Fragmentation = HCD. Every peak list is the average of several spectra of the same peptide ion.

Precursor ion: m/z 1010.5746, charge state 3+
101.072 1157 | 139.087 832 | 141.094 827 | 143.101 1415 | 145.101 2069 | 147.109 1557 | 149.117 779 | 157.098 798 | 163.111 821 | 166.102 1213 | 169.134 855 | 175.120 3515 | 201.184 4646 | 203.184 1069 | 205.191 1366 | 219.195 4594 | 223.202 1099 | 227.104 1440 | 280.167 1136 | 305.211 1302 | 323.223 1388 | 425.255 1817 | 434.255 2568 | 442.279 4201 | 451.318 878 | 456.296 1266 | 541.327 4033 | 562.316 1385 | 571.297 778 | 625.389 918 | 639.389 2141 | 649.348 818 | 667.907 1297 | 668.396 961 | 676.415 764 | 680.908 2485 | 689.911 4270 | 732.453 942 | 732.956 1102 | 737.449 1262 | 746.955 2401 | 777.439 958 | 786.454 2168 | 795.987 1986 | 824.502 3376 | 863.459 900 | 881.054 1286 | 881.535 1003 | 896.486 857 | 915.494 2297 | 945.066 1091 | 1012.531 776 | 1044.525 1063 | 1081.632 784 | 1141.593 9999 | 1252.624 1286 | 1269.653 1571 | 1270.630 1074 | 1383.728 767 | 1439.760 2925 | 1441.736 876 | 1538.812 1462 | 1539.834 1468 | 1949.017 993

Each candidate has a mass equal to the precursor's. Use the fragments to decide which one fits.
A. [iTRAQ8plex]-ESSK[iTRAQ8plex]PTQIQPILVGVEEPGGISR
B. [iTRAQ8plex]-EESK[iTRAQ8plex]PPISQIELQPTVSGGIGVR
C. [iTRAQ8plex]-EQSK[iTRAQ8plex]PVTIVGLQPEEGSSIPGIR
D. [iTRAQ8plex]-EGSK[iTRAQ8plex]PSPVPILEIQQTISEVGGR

C. Matches among the b and y ions: 3 for A, 4 for B, 21 for C and 2 for D.

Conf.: almost certain
Peak assignments:
101.07 imm. Q
157.10 int(VG)
175.12 y1
227.10 int(PE)
305.21 cleaved tag
425.26 y4-17
434.26 b1
442.28 y4
541.33 b4^2
562.32 b2
571.30 y11^2
639.39 b6^2
649.35 b3
680.91 b7-18^2
689.91 b7^2
737.45 b8-18^2
786.45 y8
795.99 b9^2
824.50 b10^2
881.05 b11^2
915.49 y9
945.07 b12^2
1044.53 y10
1081.63 b4
1141.59 y11
1252.62 y12-17
1269.65 y12
1439.76 y14
1538.81 y15
1539.83 y15 iso1